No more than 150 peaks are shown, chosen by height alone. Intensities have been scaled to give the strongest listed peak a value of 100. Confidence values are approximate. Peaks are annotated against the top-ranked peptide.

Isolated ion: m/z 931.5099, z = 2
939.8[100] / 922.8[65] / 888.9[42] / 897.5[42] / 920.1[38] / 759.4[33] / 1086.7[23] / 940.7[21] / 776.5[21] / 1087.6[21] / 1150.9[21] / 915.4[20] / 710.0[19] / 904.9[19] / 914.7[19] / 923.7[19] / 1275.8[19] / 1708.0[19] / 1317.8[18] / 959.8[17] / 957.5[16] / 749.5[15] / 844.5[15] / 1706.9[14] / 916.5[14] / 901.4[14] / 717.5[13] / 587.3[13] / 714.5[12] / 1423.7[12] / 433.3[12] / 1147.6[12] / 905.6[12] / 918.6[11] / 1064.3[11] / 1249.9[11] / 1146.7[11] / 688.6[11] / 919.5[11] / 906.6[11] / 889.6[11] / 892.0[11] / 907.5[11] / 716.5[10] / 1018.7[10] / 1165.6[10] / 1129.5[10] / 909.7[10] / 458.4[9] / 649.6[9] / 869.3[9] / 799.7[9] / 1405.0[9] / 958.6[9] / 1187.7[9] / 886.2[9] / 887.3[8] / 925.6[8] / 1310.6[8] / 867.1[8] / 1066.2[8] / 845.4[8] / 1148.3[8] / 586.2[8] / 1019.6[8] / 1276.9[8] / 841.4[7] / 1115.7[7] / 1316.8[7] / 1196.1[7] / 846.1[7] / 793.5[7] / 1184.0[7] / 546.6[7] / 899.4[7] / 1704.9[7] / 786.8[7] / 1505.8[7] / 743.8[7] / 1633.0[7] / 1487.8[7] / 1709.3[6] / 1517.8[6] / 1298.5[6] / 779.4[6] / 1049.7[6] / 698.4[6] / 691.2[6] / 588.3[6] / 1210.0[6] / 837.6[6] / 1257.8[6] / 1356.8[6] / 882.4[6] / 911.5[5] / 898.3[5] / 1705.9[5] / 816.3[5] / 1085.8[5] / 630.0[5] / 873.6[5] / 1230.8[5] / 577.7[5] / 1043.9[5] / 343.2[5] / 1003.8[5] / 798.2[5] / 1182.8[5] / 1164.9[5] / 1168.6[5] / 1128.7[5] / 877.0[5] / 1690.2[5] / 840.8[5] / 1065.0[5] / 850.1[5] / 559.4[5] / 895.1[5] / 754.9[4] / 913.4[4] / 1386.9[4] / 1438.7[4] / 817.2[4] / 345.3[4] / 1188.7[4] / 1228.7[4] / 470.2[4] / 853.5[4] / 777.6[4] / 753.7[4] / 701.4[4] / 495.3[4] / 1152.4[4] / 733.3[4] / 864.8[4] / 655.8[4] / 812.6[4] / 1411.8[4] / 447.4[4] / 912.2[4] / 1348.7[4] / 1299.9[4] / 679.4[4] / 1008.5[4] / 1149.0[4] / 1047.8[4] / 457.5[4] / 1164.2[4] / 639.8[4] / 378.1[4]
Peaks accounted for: y(2) 433.3; y(5) 776.5; y(6) 905.6; y(7) 1018.7; y(8) 1146.7; y(9) 1275.8; y(11)^2 759.4; b(1) 345.3; b(2) 458.4; b(3) 587.3; b(4) 716.5; b(5) 844.5; b(6) 957.5; b(7) 1086.7; b(8) 1187.7; b(9) 1316.8; y(8)-H2O 1128.7; y(9)-H2O 1257.8; y(10)-H2O 1386.9; b(4)-H2O 698.4; b(10)-H2O 1411.8; a(3) 559.4; precursor-H2O^2 922.8; b(3) 13C 588.3; y(5) 13C 777.6; b(5) 13C 845.4; b(6) 13C 958.6; y(7) 13C 1019.6; b(8) 13C 1188.7; y(9) 13C 1276.9
Possible peptides:
#1 [+229.1629]-DLEEQIETELGK[+229.1629]	99%
Chemical formula: C75[13C]8H138N16[15N]2O29 | Bonds covered: 10 of 11 | Protein match: Coiled-coil domain-containing protein 22 (CCDC22, O60826) | Location: 586-597 | Taxon: Homo sapiens | Order not shown by the fragments: G11-K12

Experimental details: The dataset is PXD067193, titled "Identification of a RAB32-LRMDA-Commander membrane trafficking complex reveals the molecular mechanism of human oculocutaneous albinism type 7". Species: Homo sapiens. Experimental condition: material: GFP-trap pulldown from cultured cells; treatment: GFP-trap pull-down; method: TMT 10plex, high-pH fractionated, SPS-MS3, Proteome Discoverer result file. Enzyme used for proteolysis: trypsin. Fragmented using CID. Fragment tolerance: 0.5 m/z.